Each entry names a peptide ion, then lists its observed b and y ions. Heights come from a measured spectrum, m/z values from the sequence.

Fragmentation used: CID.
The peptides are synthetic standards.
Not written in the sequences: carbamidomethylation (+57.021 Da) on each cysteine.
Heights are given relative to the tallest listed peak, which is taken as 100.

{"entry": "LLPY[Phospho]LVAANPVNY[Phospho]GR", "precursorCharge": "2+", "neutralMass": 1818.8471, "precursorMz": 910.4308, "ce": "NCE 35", "mz": [797.3467, 1041.4513, 785.3342, 970.4142, 779.4103, 899.3771, 1035.5275, 850.4474, 921.4846, 1140.5198, 589.2130, 1132.5802, 680.3419, 853.8888, 1231.6487, 475.1701, 567.2578, 688.2814, 748.8204, 1253.6038, 485.7108, 570.7635, 1345.6915, 1588.7212, 1593.6863, 1645.7427], "rel": [100.0, 30.0, 28.0, 23.0, 20.0, 20.0, 15.0, 14.0, 7.0, 7.0, 6.0, 6.0, 5.0, 5.0, 4.0, 3.0, 3.0, 3.0, 3.0, 3.0, 2.0, 2.0, 2.0, 2.0, 2.0, 2.0], "label": ["y13++", "y9+", "y6+", "y8+", "b6+", "y7+", "b9+", "b7+", "b8+", "y10+", "y4+", "b10+", "b5+", "y14++", "b11+", "y3+", "b4+", "y5+", "y12++", "y11+", "y8++", "y10++", "b12+", "b13+", "y13+", "b14+"]}

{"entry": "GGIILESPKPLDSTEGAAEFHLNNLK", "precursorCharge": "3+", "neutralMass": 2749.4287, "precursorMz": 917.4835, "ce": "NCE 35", "mz": [885.4941, 1041.0367, 1085.5739, 1084.5527, 1075.5419, 738.4257, 1205.6161, 1014.5367, 1213.6324, 1132.0839, 1302.6688, 765.8810, 868.9569, 601.3668, 797.9198, 1246.1268, 1149.0741, 1189.1053, 607.3198, 1220.6885, 895.5247, 488.2827, 833.4384, 767.4298, 671.8411, 670.3770, 1156.6110, 341.2183, 928.4629, 722.3650, 1262.1581, 1307.7206, 1537.8108, 583.3450, 769.4091, 1105.6616, 1342.6750, 992.5775, 443.2507, 543.2905, 454.3024, 1408.7682, 374.2398, 578.8091, 823.3945, 879.9365, 1007.0124, 1530.7546, 1665.8694, 369.7165, 610.8479, 704.8878, 1594.8323, 933.4782, 1865.9491, 496.7924, 654.3639, 1736.9065, 507.7720, 553.3344, 1855.9185, 448.2660, 1443.7227, 1318.7002, 1645.7816], "rel": [100.0, 95.0, 91.0, 85.0, 77.0, 64.0, 63.0, 62.0, 60.0, 57.0, 54.0, 50.0, 40.0, 39.0, 37.0, 36.0, 35.0, 35.0, 34.0, 33.0, 30.0, 27.0, 25.0, 22.0, 20.0, 19.0, 19.0, 15.0, 15.0, 14.0, 14.0, 14.0, 14.0, 13.0, 13.0, 13.0, 13.0, 12.0, 11.0, 11.0, 9.0, 9.0, 8.0, 7.0, 7.0, 7.0, 7.0, 7.0, 7.0, 6.0, 6.0, 6.0, 6.0, 5.0, 5.0, 4.0, 4.0, 4.0, 3.0, 3.0, 3.0, 2.0, 2.0, 1.0, 1.0], "label": ["y7+", "y19++", "y9+", "y20++", "b21++", "y6+", "y22++", "y8+", "y11+", "b22++", "b25++", "y14++", "b18++", "y5+", "b16++", "b24++", "y21++", "b23++", "y11++", "b12+", "b9+", "y4+", "b17++", "b8+", "y12++", "b7+", "y10+", "b4+", "y17++", "y13++", "y23++", "b13+", "b15+", "b6+", "b15++", "b11+", "y12+", "b10+", "y7++", "y9++", "b5+", "b14+", "y3+", "y10++", "y15++", "y16++", "b20++", "y14+", "b17+", "y6++", "b12++", "b14++", "b16+", "b19++", "b19+", "b10++", "b13++", "b18+", "y8++", "b11++", "y17+", "b9++", "y13+", "y24++", "y15+"]}

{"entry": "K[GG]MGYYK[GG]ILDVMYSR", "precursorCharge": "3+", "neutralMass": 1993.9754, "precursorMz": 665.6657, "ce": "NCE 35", "mz": [770.3502, 556.2548, 613.3235, 883.4342, 655.3232, 720.3712, 811.4058, 425.2143, 757.3338, 500.2395, 594.2704, 785.8915, 996.5182, 867.4231, 374.1856, 999.4717, 619.8317, 701.3634, 1112.5558, 876.9260, 262.1510, 328.1653, 431.2071, 910.9391, 213.1108, 442.2207, 498.7628, 782.8951, 385.6787, 670.8370, 278.6310, 379.1705, 1225.6398], "rel": [100.0, 91.0, 64.0, 64.0, 32.0, 31.0, 31.0, 29.0, 23.0, 22.0, 18.0, 16.0, 16.0, 15.0, 13.0, 13.0, 11.0, 11.0, 7.0, 6.0, 5.0, 4.0, 4.0, 4.0, 3.0, 3.0, 3.0, 3.0, 2.0, 2.0, 1.0, 1.0, 1.0], "label": ["y6+", "y4+", "b8++", "y7+", "y5+", "b10++", "y12++", "y3+", "b5+", "b6++", "b4+", "b11++", "y8+", "b12++", "b2+", "b6+", "y9++", "y10++", "b7+", "y13++", "y2+", "y5++", "b3+", "b13++", "y3++", "y7++", "y8++", "y11++", "y6++", "b9++", "y4++", "b5++", "b8+"]}

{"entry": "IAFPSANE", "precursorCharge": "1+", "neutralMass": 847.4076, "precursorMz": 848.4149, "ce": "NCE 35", "mz": [517.2253, 664.2937, 587.3188, 701.3617, 516.2817, 735.3308], "rel": [100.0, 59.0, 20.0, 12.0, 2.0, 2.0], "label": ["y5+", "y6+", "b6+", "b7+", "b5+", "y7+"]}

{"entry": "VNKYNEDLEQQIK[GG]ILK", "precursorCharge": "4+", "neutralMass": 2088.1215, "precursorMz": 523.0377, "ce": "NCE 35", "mz": [664.0250, 626.0107, 615.4188, 671.3904, 613.8770, 728.5029, 681.3203, 617.2910, 553.2617, 373.2809, 432.1983, 858.9312, 915.4733, 260.1969, 505.2769, 492.8137, 557.3350, 856.5615, 243.5058, 364.7551, 374.6848, 488.7404, 737.8622, 214.1186, 308.2130, 572.9565, 610.6512, 874.4649, 342.2136, 409.5871, 447.9294, 490.9436, 619.3198, 648.3459, 735.9117, 748.3624, 863.3893, 583.3124, 976.4734, 984.6201], "rel": [100.0, 37.0, 35.0, 19.0, 16.0, 16.0, 12.0, 11.0, 10.0, 7.0, 7.0, 7.0, 7.0, 6.0, 6.0, 5.0, 5.0, 5.0, 4.0, 4.0, 4.0, 4.0, 4.0, 3.0, 3.0, 3.0, 3.0, 3.0, 2.0, 2.0, 2.0, 2.0, 2.0, 2.0, 2.0, 2.0, 2.0, 1.0, 1.0, 1.0], "label": ["y15+++", "y14+++", "y4+", "y10++", "y9++", "y5+", "b11++", "b10++", "b9++", "y3+", "b7++", "b13++", "b14++", "y2+", "b4+", "y7++", "y8++", "y6+", "y5+++", "y5++", "b6++", "b8++", "b12++", "b2+", "y4++", "b13+++", "b14+++", "y13++", "b3+", "y9+++", "y10+++", "y11+++", "b5+", "b15+++", "y11++", "b6+", "b7+", "y13+++", "b8+", "y7+"]}

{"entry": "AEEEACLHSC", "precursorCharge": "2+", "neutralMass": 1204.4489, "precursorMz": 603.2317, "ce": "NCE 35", "mz": [676.2542, 403.1394, 1005.3765, 516.2235, 747.2913, 876.3339, 201.0870, 459.1722, 530.2093, 803.3240, 940.3829, 503.1919, 690.2399, 1027.4149, 567.7131, 330.1296, 514.2111, 470.6951, 266.0805, 338.6307, 179.0485], "rel": [100.0, 81.0, 46.0, 45.0, 39.0, 35.0, 27.0, 27.0, 27.0, 26.0, 23.0, 22.0, 16.0, 13.0, 9.0, 8.0, 7.0, 6.0, 3.0, 3.0, 2.0], "label": ["y5+", "y3+", "y8+", "y4+", "y6+", "y7+", "b2+", "b4+", "b5+", "b7+", "b8+", "y8++", "b6+", "b9+", "y9++", "b3+", "b9++", "b8++", "y2+", "y5++", "y1+"]}

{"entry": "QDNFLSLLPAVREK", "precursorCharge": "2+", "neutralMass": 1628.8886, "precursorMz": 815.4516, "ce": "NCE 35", "mz": [699.4148, 1012.6149, 693.9088, 925.5829, 1125.6990, 432.2565, 742.3988, 602.3621, 751.4223, 1386.8103, 931.4883, 531.3250, 618.2882, 358.1357, 636.8873, 1272.7675, 276.1554, 505.2041, 563.3531, 1354.7478, 1483.7904, 677.8775, 705.3203, 1028.5411, 1099.5782], "rel": [100.0, 34.0, 32.0, 12.0, 9.0, 8.0, 8.0, 7.0, 6.0, 6.0, 5.0, 4.0, 4.0, 3.0, 3.0, 3.0, 2.0, 2.0, 2.0, 2.0, 2.0, 1.0, 1.0, 1.0, 1.0], "label": ["y6+", "y9+", "y12++", "y8+", "y10+", "y3+", "b13++", "y5+", "y13++", "y12+", "b8+", "y4+", "b5+", "b3+", "y11++", "y11+", "y2+", "b4+", "y10++", "b12+", "b13+", "b12++", "b6+", "b9+", "b10+"]}

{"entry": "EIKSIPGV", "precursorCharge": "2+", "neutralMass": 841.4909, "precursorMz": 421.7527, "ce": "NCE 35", "mz": [272.1605, 571.3450, 363.2133, 600.3715, 175.1077, 371.2289, 725.4192, 243.1339, 472.2766], "rel": [100.0, 10.0, 5.0, 4.0, 2.0, 2.0, 2.0, 1.0, 1.0], "label": ["y3+", "b5+", "b7++", "y6+", "y2+", "b3+", "b7+", "b2+", "y5+"]}

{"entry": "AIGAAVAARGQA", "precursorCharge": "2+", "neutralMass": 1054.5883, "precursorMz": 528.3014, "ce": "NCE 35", "mz": [483.2926, 573.3104, 672.3787, 502.2732, 781.4679, 743.4158, 554.3297, 384.2242, 431.2361, 871.4744, 625.3668, 313.1870, 275.1350, 391.2376, 436.2408, 242.1499, 419.7483, 814.4530, 838.4894, 185.1284, 492.7829], "rel": [100.0, 38.0, 27.0, 23.0, 22.0, 17.0, 16.0, 14.0, 14.0, 13.0, 10.0, 7.0, 6.0, 4.0, 4.0, 3.0, 3.0, 3.0, 3.0, 2.0, 2.0], "label": ["b6+", "y6+", "y7+", "y5+", "b9+", "y8+", "b7+", "b5+", "y4+", "y10+", "b8+", "b4+", "y3+", "b9++", "y10++", "b3+", "b10++", "y9+", "b10+", "b2+", "y11++"]}

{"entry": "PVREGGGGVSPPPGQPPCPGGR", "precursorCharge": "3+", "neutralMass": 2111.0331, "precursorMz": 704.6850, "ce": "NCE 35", "mz": [608.7982, 686.8521, 896.4584, 740.3508, 652.3142, 370.6790, 809.4265, 560.2719, 1119.5364, 546.2453, 1022.4836, 497.2592, 643.2980, 863.9201, 1372.6968, 386.2146, 448.7329, 511.7455, 594.3120, 622.8228, 653.3365, 735.3784, 868.4094, 1216.5891, 880.4127, 925.4308], "rel": [100.0, 43.0, 33.0, 26.0, 17.0, 10.0, 9.0, 6.0, 6.0, 5.0, 5.0, 4.0, 4.0, 4.0, 4.0, 3.0, 3.0, 3.0, 2.0, 2.0, 2.0, 2.0, 2.0, 2.0, 1.0, 1.0], "label": ["y12++", "b15++", "b10+", "y7+", "y13++", "y7++", "b9+", "y11++", "y11+", "y5+", "y10+", "b11++", "y6+", "b18++", "b15+", "y4+", "b10++", "y10++", "b13++", "b14++", "b7+", "b16++", "y8+", "y12+", "y19++", "y9+"]}

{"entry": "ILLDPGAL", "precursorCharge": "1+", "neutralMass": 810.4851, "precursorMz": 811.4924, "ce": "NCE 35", "mz": [357.2133, 680.3978, 472.2402, 455.2864, 585.3243, 609.3607, 552.3392, 698.4083, 340.2595], "rel": [100.0, 97.0, 25.0, 8.0, 8.0, 7.0, 3.0, 2.0, 1.0], "label": ["y4+", "b7+", "y5+", "b4+", "y6+", "b6+", "b5+", "y7+", "b3+"]}

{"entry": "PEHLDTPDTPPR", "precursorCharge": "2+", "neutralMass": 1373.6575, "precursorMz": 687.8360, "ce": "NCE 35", "mz": [574.7884, 470.2722, 898.4265, 905.4000, 783.3995, 592.2725, 1011.5106, 369.2245, 477.2456, 364.1616, 1006.4476, 639.3097, 682.3519, 449.7169, 693.3203, 1148.5695, 506.2589, 600.7802, 227.1026, 272.1717, 453.2036, 552.2538, 585.2991, 790.3730], "rel": [100.0, 65.0, 34.0, 34.0, 32.0, 22.0, 18.0, 10.0, 10.0, 8.0, 8.0, 6.0, 5.0, 4.0, 4.0, 4.0, 2.0, 2.0, 1.0, 1.0, 1.0, 1.0, 1.0, 1.0], "label": ["y10++", "y4+", "y8+", "b8+", "y7+", "b5+", "y9+", "y3+", "b4+", "b3+", "b9+", "y11++", "y6+", "y8++", "b6+", "y10+", "y9++", "b11++", "b2+", "y2+", "b8++", "b10++", "y5+", "b7+"]}

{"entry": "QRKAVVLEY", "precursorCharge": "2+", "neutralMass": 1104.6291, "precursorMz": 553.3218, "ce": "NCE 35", "mz": [462.7849, 795.5200, 682.4359, 583.3674, 242.6532, 398.2636, 424.2078, 311.1237, 413.2619, 341.7216, 182.0812, 523.2762, 484.2990, 924.5625, 285.1670, 622.3447, 821.4767], "rel": [100.0, 69.0, 60.0, 27.0, 25.0, 19.0, 15.0, 11.0, 10.0, 9.0, 8.0, 8.0, 7.0, 6.0, 5.0, 3.0, 3.0], "label": ["b8++", "b7+", "b6+", "b5+", "b4++", "b7++", "y3+", "y2+", "b3+", "b6++", "y1+", "y4+", "b4+", "b8+", "b2+", "y5+", "y7+"]}